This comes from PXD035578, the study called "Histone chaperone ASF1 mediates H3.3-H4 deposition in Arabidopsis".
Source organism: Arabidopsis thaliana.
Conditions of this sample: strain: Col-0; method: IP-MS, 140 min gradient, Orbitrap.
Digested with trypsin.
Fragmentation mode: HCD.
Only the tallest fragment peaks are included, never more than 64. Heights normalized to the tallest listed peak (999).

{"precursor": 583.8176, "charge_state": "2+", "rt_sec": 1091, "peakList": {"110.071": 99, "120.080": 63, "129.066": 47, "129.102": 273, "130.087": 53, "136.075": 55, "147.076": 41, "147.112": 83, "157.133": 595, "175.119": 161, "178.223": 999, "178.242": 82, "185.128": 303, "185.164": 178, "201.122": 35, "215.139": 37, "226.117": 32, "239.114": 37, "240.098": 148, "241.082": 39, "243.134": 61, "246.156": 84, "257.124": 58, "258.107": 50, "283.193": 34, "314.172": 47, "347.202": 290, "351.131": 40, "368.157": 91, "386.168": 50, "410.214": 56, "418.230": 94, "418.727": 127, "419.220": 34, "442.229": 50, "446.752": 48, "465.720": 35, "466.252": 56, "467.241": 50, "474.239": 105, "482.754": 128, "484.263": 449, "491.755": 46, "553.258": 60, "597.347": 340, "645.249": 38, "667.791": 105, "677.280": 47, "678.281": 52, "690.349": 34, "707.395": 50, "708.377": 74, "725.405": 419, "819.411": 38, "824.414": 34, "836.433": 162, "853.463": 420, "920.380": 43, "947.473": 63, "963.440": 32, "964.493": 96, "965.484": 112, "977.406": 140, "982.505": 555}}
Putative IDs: {"ALEQQLHTAR": "99%"}
Modified residues: none
Chemical formula: C49H83N17O16
Theoretical neutral mass: 1165.6204 Da
Precursor error: +0.2 ppm
Cleavages seen: 8 of 9
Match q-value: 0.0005
Neutral mass: 1165.621 Da
Specificity: one end was not made by the enzyme
Fragment matches:
| m/z | ion |
|---|---|
| 110.071 | H immonium |
| 157.133 | a2 |
| 175.119 | y1 |
| 185.128 | b2 |
| 215.139 | int LE-CO |
| 239.114 | int HT |
| 240.098 | int EQ-H2O |
| 243.134 | int LE |
| 246.156 | y2 |
| 257.124 | int QQ |
| 258.107 | int EQ |
| 314.172 | b3 |
| 347.202 | y3 |
| 368.157 | int EQQ-H2O |
| 386.168 | int EQQ |
| 418.230 | y7-H2O 2+ |
| 418.727 | y7-NH3 2+ |
| 442.229 | b4 |
| 466.252 | y4-H2O |
| 482.754 | y8-H2O 2+ |
| 484.263 | y4 |
| 491.755 | y8 2+ |
| 553.258 | b5-NH3 |
| 597.347 | y5 |
| 707.395 | y6-H2O |
| 708.377 | y6-NH3 |
| 725.405 | y6 |
| 836.433 | y7-NH3 |
| 853.463 | y7 |
| 964.493 | y8-H2O |
| 965.484 | y8-NH3 |
| 982.505 | y8 |